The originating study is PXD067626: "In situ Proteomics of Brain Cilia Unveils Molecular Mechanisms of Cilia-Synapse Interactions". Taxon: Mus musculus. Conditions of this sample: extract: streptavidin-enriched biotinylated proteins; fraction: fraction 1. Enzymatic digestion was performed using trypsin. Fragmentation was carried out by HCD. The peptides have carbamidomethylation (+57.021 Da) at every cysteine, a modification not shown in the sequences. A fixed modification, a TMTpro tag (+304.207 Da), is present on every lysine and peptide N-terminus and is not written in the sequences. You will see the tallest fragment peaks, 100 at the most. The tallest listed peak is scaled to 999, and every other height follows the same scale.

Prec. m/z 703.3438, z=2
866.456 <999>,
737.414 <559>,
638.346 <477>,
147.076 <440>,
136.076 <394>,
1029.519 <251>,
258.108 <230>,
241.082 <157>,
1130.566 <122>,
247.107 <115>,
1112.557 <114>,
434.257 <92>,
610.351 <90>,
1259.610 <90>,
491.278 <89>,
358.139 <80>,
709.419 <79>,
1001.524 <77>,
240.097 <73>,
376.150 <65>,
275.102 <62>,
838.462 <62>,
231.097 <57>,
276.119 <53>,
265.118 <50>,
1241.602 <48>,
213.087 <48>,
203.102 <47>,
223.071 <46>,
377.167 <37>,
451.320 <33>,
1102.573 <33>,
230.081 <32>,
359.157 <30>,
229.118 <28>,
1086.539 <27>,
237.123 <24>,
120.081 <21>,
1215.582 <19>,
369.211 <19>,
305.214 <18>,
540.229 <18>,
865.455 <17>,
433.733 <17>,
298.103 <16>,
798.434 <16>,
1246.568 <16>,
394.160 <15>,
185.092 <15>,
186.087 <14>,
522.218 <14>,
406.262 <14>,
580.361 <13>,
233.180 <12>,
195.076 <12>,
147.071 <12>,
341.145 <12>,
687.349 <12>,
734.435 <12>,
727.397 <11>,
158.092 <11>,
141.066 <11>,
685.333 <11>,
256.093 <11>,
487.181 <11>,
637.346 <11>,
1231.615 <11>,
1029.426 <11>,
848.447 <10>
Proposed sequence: EGFVEYTEQ - 99%
Formula: C57[13C]7H93N11[15N]2O22
Theoretical neutral mass: 1404.6734 Da
Error: -0.2 ppm
Backbone bonds with an ion: 8 of 8
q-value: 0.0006
Precursor neutral mass: 1404.673 Da
Cleavage: one end was not made by the enzyme
Order not shown by the fragments: none
Interpreted peaks: y1 at 147.076, y2 at 276.119, y3 at 377.167, y4 at 540.229, b1 at 434.257, b2 at 491.278, b3 at 638.346, b4 at 737.414, b5 at 866.456, b6 at 1029.519, b7 at 1130.566, b8 at 1259.610, y2-H2O at 258.108, y3-H2O at 359.157, y4-H2O at 522.218, b5-H2O at 848.447, b7-H2O at 1112.557, b8-H2O at 1241.602, a1 at 406.262, a3 at 610.351, a4 at 709.419, a5 at 838.462, a6 at 1001.524, a7 at 1102.573, a8 at 1231.615, int TE-CO at 203.102, int TE-H2O at 213.087, int VE at 229.118, int TE at 231.097, int YT-CO at 237.123, int YT-H2O at 247.107, int YT at 265.118, int EYT-H2O at 376.150, int EYT at 394.160, immonium F at 120.081, immonium Y at 136.076, cleaved tag at 305.214